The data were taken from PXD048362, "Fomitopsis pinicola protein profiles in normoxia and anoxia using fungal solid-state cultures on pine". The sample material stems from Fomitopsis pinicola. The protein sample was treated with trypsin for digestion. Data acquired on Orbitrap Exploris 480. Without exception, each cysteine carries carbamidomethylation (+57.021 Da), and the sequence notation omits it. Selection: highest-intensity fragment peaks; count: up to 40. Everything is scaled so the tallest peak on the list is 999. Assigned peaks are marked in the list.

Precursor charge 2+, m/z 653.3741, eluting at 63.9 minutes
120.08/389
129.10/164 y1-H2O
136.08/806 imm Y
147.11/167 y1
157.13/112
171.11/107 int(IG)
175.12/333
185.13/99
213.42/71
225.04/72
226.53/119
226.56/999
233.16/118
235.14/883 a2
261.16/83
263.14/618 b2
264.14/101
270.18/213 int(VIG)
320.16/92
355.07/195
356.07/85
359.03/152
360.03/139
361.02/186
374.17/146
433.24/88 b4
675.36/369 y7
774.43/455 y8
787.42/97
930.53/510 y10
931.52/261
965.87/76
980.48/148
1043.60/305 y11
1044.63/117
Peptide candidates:
* YVIGVVGGSDLVK: 0.99
Mods: none; Calculated mass: 1304.7340 Da; Mass error: -0.3 ppm; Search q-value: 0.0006; Order not shown by the fragments: Y1-V2, G7-V12